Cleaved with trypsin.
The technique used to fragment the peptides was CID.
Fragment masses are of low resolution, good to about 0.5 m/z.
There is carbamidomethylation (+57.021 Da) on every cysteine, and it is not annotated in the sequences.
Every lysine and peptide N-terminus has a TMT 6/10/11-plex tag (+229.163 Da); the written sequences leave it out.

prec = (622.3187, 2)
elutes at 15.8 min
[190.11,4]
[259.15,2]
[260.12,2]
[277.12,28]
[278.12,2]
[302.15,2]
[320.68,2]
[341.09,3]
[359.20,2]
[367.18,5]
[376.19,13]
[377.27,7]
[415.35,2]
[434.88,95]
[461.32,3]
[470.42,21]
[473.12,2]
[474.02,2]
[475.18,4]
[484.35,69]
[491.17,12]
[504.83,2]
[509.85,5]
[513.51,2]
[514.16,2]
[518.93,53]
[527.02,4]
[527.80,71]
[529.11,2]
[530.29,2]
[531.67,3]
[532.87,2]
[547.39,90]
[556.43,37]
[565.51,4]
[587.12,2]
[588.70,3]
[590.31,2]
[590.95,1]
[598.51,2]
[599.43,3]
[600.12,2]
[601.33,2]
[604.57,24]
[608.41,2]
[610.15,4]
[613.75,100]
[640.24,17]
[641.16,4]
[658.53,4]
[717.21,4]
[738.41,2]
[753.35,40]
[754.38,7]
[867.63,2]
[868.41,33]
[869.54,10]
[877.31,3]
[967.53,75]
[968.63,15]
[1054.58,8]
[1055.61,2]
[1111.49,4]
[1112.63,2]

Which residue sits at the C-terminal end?
Asparagine, symbol N.

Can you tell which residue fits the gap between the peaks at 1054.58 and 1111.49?
A residue mass of 57.02, that of glycine (G), matches the observed gap of 56.91.

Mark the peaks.
190.11 [y_2 +GN], 277.12 [y_3 +S], 376.19 [y_4 +V], 491.17 [y_5 +D], 877.31 [y_8 +CIL], 367.18 [b_1 +H], 640.24 [b_3 +CI], 753.35 [b_4 +L], 868.41 [b_5 +D], 434.88 [b_5++], 967.53 [b_6 +V], 484.35 [b_6++], 1054.58 [b_7 +S], 527.80 [b_7++], 1111.49 [b_8 +G], 556.43 [b_8++], 260.12 [y_3-NH3], 359.20 [y_4-NH3], 613.75 [precursor-H2O++], 641.16 [b_3 M+1], 754.38 [b_4 M+1], 869.54 [b_5 M+1], 968.63 [b_6 M+1], 1055.61 [b_7 M+1], 1112.63 [b_8 M+1]

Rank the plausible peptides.
HCILDVSGN (0.99)

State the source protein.
Disks large homolog 2 (DLG2, Q15700), residues 771 to 779 (not unique: other genes encoding it, 2).